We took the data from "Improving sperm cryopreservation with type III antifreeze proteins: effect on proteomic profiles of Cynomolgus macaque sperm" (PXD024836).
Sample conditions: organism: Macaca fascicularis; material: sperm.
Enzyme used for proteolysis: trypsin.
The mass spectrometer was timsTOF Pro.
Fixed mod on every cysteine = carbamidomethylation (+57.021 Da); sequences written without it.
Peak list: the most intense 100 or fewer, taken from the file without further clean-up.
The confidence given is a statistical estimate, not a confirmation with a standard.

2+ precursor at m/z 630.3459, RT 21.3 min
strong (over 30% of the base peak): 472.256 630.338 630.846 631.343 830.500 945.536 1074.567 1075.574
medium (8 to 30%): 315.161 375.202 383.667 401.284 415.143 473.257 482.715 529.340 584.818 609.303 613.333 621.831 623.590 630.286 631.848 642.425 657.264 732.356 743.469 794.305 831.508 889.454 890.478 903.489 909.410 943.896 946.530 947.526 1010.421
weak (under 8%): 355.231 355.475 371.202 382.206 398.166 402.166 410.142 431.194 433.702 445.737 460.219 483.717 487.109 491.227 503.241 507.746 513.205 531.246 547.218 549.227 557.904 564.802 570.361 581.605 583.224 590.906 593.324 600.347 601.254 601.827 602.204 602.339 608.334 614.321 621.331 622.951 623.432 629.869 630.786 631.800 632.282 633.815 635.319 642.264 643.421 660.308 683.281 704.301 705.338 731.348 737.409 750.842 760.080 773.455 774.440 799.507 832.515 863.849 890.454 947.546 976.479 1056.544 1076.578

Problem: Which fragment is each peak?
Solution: b3+ = 315.161, internal LQL = 355.231, y3+ = 401.284, y4+ = 529.340, y10-NH3++ = 593.324, precursor-NH3++ = 621.831, y5+ = 642.425, b7+ = 731.348, y6+ = 743.469, y7+ = 830.500, y7+ M+1 = 831.508, y7+ M+2 = 832.515, y9+ = 1074.567, y9+ M+1 = 1075.574, y9+ M+2 = 1076.578

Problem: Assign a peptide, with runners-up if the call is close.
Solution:
- GKEDSTLQLLR [99%]

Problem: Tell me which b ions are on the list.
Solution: b3 and b7.

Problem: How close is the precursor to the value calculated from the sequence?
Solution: Calculated m/z: 630.3513; error: -8.6 ppm.